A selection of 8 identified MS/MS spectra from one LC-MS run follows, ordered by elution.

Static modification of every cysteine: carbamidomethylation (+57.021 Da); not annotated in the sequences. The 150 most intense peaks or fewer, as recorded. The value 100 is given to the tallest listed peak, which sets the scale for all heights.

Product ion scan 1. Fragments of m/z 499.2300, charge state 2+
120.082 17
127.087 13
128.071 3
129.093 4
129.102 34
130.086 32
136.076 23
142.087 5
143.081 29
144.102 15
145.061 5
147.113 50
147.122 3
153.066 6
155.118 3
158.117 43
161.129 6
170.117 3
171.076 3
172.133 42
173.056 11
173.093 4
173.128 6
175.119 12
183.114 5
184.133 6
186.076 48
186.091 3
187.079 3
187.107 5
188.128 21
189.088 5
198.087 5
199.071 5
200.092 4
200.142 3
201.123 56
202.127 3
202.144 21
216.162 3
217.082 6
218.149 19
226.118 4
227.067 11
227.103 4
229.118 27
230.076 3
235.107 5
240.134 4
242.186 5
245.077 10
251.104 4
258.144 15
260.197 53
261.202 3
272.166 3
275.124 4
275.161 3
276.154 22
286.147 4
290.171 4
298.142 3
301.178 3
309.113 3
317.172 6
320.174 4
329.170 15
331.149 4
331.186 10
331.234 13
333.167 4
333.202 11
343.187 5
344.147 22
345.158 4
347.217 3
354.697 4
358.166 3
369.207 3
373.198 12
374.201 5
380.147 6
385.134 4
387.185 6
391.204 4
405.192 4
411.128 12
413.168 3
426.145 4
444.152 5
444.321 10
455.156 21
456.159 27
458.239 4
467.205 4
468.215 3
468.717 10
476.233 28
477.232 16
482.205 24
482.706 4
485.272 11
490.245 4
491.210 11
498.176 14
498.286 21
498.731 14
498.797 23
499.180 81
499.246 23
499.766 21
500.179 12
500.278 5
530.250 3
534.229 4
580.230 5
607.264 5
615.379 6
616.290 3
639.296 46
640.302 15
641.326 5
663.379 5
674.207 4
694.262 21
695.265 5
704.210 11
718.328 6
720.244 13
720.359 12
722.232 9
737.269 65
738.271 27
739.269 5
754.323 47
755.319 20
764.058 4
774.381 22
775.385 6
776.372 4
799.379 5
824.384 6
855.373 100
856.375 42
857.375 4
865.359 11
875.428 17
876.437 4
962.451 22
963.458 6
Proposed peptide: [+43.0058]-VTDYAEEK
Confidence: 99%
Ion assignments:
mz,ion
129.10,y1-H2O
130.09,y1-NH3
136.08,immonium Y
143.08,b1
147.11,y1
226.12,b2-H2O
258.14,y2-H2O
276.15,y2
380.15,internal TDY
387.19,y3-H2O
405.19,y3
476.23,y4
477.23,y4 isotope
639.30,y5
640.30,y5 isotope
754.32,y6
855.37,y7
856.38,y7 isotope
857.38,y7 2nd isotope

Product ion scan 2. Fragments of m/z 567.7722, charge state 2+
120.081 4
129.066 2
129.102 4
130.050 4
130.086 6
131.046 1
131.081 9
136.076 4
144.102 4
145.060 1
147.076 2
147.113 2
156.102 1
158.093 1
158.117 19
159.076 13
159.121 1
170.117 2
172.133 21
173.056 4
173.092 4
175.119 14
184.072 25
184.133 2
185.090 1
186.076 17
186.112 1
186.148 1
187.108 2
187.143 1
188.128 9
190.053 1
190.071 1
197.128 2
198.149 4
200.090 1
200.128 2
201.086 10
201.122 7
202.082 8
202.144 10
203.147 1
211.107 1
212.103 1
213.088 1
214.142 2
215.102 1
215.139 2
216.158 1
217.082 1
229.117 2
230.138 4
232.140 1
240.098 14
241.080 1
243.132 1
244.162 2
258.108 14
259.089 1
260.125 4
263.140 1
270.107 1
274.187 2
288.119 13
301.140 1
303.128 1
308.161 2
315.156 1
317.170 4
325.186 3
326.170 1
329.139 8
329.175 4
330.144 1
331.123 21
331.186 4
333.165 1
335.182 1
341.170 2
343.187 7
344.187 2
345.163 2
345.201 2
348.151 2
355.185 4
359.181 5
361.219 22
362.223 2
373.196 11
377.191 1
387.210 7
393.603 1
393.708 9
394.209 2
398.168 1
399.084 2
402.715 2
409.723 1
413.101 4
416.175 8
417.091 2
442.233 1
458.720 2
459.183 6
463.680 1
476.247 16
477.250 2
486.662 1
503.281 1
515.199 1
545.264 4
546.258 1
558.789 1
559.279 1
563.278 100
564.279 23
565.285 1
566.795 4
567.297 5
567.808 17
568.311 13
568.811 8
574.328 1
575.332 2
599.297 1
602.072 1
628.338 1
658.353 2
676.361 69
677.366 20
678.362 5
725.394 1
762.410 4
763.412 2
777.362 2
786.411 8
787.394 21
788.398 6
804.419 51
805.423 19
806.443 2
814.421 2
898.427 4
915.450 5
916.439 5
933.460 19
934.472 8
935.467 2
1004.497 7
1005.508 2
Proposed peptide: [+43.0058]-SAEQISDSVR
Confidence: 99%
Ion assignments:
mz,ion
131.05,b1
158.09,y1-NH3
173.09,internal AE-CO
175.12,y1
184.07,b2-H2O
187.11,internal SV
201.09,internal AE
201.12,internal IS
202.08,b2
240.10,internal EQ-H2O
258.11,internal EQ
274.19,y2
303.13,a3
331.12,b3
361.22,y3
362.22,y3 isotope
393.71,y7-H2O(2+)
394.21,y7-H2O(2+) isotope
402.72,y7(2+)
442.23,internal AEQI
458.72,y8-NH3(2+)
459.18,b4
476.25,y4
477.25,y4 isotope
545.26,y5-H2O
563.28,y5
564.28,y5 isotope
565.29,y5 2nd isotope
658.35,y6-H2O
676.36,y6
677.37,y6 isotope
786.41,y7-H2O
787.39,y7-NH3
788.40,y7-NH3 isotope
804.42,y7
805.42,y7 isotope
915.45,y8-H2O
916.44,y8-NH3
933.46,y8
1004.50,y9
1005.51,y9 isotope

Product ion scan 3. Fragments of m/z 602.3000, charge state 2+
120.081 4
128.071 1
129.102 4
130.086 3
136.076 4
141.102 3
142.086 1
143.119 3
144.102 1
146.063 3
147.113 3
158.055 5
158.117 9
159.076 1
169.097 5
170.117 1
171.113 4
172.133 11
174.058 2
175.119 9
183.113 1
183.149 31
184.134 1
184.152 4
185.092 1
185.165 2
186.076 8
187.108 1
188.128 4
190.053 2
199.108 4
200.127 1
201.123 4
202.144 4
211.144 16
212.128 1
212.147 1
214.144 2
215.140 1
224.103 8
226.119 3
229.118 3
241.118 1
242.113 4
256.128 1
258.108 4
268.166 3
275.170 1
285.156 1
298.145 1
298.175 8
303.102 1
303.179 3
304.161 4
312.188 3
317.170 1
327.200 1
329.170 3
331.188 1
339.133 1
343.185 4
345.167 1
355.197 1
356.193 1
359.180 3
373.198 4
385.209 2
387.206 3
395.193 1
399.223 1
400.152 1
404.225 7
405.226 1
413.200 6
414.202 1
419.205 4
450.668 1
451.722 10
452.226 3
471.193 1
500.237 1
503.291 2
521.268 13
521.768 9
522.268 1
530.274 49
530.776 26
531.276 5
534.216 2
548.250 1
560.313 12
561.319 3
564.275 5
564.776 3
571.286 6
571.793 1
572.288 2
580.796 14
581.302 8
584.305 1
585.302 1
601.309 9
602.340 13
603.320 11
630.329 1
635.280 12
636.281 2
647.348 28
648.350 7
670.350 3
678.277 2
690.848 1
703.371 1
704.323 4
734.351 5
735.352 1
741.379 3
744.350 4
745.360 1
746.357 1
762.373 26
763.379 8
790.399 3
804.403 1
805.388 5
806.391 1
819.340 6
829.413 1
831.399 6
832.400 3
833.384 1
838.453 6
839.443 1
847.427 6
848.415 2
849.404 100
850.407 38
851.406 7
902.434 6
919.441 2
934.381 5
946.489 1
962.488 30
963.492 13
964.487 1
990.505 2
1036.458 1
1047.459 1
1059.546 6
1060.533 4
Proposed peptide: [+43.0058]-TPLSDSGVTQR
Confidence: 99%
Ion assignments:
mz,ion
175.12,y1
183.11,internal LS-H2O
183.15,internal PL-CO
184.15,internal PL-CO isotope
201.12,internal LS
211.14,internal PL
212.15,internal PL isotope
224.10,b2-H2O
242.11,b2
298.18,internal PLS
303.18,y2
327.20,a3
355.20,b3
404.23,y3
405.23,y3 isotope
413.20,internal PLSD
414.20,internal PLSD isotope
500.24,internal PLSDS
503.29,y4
521.27,y10-H2O(2+)
521.77,y10-H2O(2+) isotope
522.27,y10-H2O(2+) 2nd isotope
530.27,y10(2+)
530.78,y10(2+) isotope
531.28,y10(2+) 2nd isotope
560.31,y5
561.32,y5 isotope
647.35,y6
648.35,y6 isotope
762.37,y7
763.38,y7 isotope
831.40,y8-H2O
832.40,y8-H2O isotope
849.40,y8
850.41,y8 isotope
851.41,y8 2nd isotope
962.49,y9
963.49,y9 isotope
964.49,y9 2nd isotope
1059.55,y10

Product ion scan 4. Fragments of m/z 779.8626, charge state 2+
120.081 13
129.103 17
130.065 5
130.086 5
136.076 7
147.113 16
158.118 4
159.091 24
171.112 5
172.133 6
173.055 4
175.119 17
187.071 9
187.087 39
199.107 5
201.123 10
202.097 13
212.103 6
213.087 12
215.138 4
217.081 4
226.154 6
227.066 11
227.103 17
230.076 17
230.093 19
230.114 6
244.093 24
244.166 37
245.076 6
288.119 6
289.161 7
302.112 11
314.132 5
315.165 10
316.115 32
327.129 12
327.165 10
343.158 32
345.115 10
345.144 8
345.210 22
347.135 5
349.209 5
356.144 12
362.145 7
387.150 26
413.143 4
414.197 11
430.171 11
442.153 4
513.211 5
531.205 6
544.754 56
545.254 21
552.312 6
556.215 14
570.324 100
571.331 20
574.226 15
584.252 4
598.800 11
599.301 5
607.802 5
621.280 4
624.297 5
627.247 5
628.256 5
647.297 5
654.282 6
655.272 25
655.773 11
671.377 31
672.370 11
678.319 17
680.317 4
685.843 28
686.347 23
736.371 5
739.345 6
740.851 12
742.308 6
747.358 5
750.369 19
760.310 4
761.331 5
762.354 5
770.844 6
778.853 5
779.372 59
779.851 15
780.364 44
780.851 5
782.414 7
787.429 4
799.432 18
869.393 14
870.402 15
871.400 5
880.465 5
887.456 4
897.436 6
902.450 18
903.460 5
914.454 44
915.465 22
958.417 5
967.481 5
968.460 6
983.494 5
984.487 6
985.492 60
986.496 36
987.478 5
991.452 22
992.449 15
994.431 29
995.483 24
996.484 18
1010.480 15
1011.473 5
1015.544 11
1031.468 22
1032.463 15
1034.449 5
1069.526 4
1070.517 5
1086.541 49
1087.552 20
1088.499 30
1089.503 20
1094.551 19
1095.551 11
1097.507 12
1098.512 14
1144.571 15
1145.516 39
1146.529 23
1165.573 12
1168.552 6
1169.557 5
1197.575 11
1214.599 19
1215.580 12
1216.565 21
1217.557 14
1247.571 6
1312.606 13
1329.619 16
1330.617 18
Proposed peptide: [+43.0058]-WDQTADQTPGATPK
Confidence: 99%
Ion assignments:
mz,ion
129.10,y1-H2O
130.09,y1-NH3
147.11,y1
159.09,immonium W
202.10,a1
212.10,internal GAT-H2O
226.15,y2-H2O
230.09,b1
230.11,internal GAT
244.17,y2
288.12,internal TAD
327.17,internal QTP
345.12,b2
345.21,y3
552.31,y6-H2O
556.22,b4-H2O
570.32,y6
571.33,y6 isotope
574.23,b4
598.80,y12-H2O(2+)
599.30,y12-H2O(2+) isotope
607.80,y12(2+)
627.25,b5-H2O
671.38,y7
770.84,precursor-H2O(2+)
782.41,y8-NH3
799.43,y8
897.44,y9-NH3
914.45,y9
915.47,y9 isotope
967.48,y10-H2O
968.46,y10-NH3
985.49,y10
986.50,y10 isotope
1069.53,y11-NH3
1086.54,y11
1087.55,y11 isotope
1197.58,y12-NH3
1214.60,y12
1312.61,y13-NH3
1329.62,y13
1330.62,y13 isotope

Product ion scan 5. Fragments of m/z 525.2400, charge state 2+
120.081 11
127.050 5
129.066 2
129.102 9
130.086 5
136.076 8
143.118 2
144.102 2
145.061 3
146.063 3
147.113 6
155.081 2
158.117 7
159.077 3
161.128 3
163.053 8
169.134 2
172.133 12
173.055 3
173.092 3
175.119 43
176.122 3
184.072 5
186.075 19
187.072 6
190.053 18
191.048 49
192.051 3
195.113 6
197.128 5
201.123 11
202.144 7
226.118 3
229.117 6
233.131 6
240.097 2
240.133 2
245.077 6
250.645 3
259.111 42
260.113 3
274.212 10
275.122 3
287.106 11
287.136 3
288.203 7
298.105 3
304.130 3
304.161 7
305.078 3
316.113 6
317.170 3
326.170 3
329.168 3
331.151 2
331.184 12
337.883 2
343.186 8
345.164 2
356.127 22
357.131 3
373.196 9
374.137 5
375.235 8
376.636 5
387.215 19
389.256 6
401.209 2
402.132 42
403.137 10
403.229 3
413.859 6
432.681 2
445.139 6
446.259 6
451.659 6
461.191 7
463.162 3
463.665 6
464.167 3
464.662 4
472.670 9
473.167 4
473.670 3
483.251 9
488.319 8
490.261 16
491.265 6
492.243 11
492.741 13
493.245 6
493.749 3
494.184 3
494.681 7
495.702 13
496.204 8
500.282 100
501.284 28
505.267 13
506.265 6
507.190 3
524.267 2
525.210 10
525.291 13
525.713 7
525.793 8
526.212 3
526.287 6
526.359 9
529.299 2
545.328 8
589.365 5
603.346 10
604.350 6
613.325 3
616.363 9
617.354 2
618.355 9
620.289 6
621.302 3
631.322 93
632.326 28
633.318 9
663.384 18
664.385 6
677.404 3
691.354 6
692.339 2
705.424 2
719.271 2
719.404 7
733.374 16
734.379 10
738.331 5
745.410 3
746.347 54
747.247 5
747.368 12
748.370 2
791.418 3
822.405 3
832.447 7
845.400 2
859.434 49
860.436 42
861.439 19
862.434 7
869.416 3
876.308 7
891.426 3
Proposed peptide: [+43.0058]-M[+15.9949]IDMPVER
Confidence: 99%
Ion assignments:
mz,ion
163.05,a1
175.12,y1
176.12,y1 isotope
191.05,b1
192.05,b1 isotope
240.13,b2-CH4SO
250.65,y4(2+)
287.14,y2-NH3
304.13,b2
304.16,y2
326.17,internal PVE
403.23,y3
483.25,y4-NH3
500.28,y4
501.28,y4 isotope
631.32,y5
632.33,y5 isotope
746.35,y6
859.43,y7
860.44,y7 isotope
861.44,y7 2nd isotope

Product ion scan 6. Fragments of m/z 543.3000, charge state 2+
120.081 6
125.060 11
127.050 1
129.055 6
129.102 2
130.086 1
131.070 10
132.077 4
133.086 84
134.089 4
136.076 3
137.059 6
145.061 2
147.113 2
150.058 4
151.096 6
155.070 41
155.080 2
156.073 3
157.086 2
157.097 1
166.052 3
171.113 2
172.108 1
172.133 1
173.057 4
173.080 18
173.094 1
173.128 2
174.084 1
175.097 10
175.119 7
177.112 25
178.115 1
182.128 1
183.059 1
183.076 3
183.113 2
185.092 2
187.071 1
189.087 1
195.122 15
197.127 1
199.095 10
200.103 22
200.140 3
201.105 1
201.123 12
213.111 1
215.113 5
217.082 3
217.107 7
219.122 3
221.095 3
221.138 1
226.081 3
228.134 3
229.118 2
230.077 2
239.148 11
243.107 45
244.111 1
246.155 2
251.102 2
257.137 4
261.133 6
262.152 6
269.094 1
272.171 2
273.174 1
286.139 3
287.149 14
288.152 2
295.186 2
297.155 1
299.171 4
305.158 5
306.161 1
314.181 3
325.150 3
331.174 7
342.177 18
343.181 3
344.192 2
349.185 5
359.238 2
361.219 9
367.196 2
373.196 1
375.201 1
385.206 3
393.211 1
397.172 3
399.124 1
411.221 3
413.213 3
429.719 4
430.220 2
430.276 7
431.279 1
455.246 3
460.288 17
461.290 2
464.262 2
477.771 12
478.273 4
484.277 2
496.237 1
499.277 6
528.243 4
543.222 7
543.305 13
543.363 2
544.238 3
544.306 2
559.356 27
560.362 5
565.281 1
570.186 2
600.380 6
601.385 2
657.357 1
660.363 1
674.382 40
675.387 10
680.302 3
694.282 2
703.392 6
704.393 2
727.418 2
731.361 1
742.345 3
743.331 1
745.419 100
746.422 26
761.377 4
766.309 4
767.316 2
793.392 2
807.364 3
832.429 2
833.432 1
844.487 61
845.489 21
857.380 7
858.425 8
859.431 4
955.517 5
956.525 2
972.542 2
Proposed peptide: [+42.0106]-AQVADVVVSR
Confidence: 99%
Ion assignments:
mz,ion
175.12,y1
262.15,y2
286.14,internal VAD
299.17,internal QVA
344.19,y3-NH3
361.22,y3
385.21,internal VADV
460.29,y4
461.29,y4 isotope
477.77,y9-H2O(2+)
478.27,y9-H2O(2+) isotope
559.36,y5
560.36,y5 isotope
657.36,y6-NH3
674.38,y6
675.39,y6 isotope
745.42,y7
746.42,y7 isotope
844.49,y8
845.49,y8 isotope
955.52,y9-NH3
956.53,y9-NH3 isotope
972.54,y9

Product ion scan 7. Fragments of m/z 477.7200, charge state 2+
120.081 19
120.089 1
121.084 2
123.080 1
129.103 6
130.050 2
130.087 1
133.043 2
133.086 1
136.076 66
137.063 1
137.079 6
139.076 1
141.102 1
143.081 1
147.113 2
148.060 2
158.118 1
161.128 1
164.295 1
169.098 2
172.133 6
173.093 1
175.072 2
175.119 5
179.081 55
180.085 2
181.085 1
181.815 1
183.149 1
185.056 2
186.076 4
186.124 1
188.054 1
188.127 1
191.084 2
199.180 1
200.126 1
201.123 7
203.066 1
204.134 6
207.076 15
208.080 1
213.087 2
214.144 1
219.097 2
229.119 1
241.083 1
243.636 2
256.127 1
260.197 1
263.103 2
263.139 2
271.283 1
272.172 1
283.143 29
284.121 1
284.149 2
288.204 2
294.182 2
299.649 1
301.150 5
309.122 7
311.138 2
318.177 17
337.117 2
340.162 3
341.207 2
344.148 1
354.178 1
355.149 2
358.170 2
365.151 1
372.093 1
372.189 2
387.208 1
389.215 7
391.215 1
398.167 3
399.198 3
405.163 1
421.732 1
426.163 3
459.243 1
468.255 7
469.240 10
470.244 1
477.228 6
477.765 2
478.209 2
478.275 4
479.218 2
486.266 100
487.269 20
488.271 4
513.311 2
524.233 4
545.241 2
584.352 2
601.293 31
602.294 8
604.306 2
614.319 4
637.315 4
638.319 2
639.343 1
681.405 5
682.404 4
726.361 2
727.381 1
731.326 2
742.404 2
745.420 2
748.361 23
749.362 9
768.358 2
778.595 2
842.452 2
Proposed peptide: [+43.0058]-YFDPANGK
Confidence: 99%
Ion assignments:
mz,ion
120.08,immonium F
121.08,immonium F isotope
129.10,y1-H2O
130.09,y1-NH3
136.08,immonium Y
137.08,immonium Y isotope
141.10,internal PA-CO
147.11,y1
169.10,internal PA
179.08,a1
180.09,a1 isotope
186.12,y2-H2O
204.13,y2
207.08,b1
208.08,b1 isotope
213.09,internal DP
243.64,y5(2+)
263.10,internal FD
284.12,internal DPA
301.15,y6(2+)
318.18,y3
340.16,internal PANG
372.19,y4-NH3
389.22,y4
398.17,internal DPAN
469.24,y5-NH3
470.24,y5-NH3 isotope
486.27,y5
487.27,y5 isotope
488.27,y5 2nd isotope
601.29,y6
602.29,y6 isotope
748.36,y7
749.36,y7 isotope

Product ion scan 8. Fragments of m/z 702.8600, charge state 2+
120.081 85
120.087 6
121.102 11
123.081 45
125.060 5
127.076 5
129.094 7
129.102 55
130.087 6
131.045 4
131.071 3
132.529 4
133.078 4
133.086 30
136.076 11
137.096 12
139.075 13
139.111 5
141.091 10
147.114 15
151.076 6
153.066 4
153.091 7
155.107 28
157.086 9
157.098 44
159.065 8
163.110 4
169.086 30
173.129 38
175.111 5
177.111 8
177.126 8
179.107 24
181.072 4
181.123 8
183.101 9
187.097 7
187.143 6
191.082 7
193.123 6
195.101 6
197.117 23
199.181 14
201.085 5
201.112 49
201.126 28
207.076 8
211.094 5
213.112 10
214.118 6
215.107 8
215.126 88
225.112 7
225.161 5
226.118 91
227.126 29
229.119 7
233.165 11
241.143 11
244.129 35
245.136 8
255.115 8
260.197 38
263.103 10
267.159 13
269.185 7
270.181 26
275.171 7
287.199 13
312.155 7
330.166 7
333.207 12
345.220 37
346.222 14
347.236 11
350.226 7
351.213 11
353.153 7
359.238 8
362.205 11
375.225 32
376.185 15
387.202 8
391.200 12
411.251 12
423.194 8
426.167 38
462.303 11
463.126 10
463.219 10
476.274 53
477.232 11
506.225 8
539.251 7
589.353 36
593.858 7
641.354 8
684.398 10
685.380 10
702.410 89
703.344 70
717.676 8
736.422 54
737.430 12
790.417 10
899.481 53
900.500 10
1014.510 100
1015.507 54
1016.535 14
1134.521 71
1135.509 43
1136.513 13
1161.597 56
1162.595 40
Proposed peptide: [+43.0058]-SLFDYFLTDLK
Confidence: 99%
Ion assignments:
mz,ion
120.08,immonium F
129.10,y1-H2O
130.09,y1-NH3
131.05,b1
136.08,immonium Y
147.11,y1
226.12,b2-H2O
244.13,b2
260.20,y2
312.16,internal LTD-H2O
330.17,internal LTD
375.23,y3
376.19,internal LFD
391.20,b3
426.17,internal FDY
476.27,y4
477.23,internal FLTD
506.23,b4
539.25,internal LFDY
589.35,y5
736.42,y6
737.43,y6 isotope
899.48,y7
1014.51,y8
1015.51,y8 isotope
1161.60,y9
1162.60,y9 isotope

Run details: Sample species: Homo sapiens. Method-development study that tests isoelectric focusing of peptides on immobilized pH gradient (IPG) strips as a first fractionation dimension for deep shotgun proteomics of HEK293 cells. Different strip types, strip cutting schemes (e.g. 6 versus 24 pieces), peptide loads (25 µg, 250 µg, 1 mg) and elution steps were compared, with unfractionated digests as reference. Enzymatic digestion was performed using trypsin. Precursors were fragmented using HCD.